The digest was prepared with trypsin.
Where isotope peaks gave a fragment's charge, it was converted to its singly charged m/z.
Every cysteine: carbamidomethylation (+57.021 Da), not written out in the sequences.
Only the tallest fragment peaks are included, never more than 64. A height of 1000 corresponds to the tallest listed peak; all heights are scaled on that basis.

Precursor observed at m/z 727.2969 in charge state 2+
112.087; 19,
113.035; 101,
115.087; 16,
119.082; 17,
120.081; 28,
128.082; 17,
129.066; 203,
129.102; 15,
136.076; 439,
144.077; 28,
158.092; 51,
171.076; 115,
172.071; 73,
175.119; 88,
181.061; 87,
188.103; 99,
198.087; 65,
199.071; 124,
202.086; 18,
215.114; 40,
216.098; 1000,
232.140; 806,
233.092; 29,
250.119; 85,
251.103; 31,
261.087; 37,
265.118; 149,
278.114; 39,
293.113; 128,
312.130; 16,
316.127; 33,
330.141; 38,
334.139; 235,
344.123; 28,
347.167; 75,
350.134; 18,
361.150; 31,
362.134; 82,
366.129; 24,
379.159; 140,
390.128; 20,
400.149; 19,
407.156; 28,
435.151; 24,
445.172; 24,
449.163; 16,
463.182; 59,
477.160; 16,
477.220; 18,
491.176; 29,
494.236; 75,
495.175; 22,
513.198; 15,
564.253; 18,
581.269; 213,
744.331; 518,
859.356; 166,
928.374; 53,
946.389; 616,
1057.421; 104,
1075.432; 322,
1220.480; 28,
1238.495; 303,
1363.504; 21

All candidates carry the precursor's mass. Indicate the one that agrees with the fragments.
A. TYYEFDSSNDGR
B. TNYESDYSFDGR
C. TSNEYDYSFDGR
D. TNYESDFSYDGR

B fits best.

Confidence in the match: 99%
Explained peaks: [(175.119, "y1"), (232.140, "y2"), (347.167, "y3"), (494.236, "y4"), (581.269, "y5"), (744.331, "y6"), (859.356, "y7"), (946.389, "y8"), (1075.432, "y9"), (1238.495, "y10"), (216.098, "b2"), (379.159, "b3"), (158.092, "y1-NH3"), (215.114, "y2-NH3"), (330.141, "y3-NH3"), (928.374, "y8-H2O"), (1057.421, "y9-H2O"), (1220.480, "y10-H2O"), (198.087, "b2-H2O"), (199.071, "b2-NH3"), (361.150, "b3-H2O"), (362.134, "b3-NH3"), (491.176, "b4-NH3"), (188.103, "a2"), (233.092, "int YS-H2O"), (250.119, "int NY-CO"), (251.103, "int YS"), (265.118, "int YE-CO"), (278.114, "int NY"), (293.113, "int YE"), (350.134, "int SFD"), (366.129, "int SDY"), (407.156, "int NYE"), (495.175, "int YESD"), (513.198, "int DYSF"), (112.087, "imm(R-NH3)"), (120.081, "imm(F)"), (136.076, "imm(Y)")]